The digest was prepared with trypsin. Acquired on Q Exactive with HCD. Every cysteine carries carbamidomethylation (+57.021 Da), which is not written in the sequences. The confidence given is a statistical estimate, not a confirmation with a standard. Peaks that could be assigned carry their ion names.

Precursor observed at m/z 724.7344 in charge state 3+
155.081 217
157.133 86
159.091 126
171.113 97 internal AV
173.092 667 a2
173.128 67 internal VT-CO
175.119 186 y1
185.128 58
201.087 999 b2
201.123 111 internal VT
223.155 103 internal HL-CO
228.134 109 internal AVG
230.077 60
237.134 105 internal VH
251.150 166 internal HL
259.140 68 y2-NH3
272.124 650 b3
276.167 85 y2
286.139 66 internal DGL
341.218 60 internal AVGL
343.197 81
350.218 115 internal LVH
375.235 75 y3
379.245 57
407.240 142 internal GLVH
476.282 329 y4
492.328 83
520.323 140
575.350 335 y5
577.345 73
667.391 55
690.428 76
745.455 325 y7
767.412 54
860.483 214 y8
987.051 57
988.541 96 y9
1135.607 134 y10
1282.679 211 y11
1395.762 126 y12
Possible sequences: {"AEAVGLVHLFFQDGLVTVTR": 0.99}
PTMs: none
Elemental formula: C100H158N26O28
Error: +3.4 ppm
Explained intensity: 82%
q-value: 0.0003
Precursor neutral mass: 2171.181 Da
Order taken from the database: A1-E2, V4-H8, G14-L15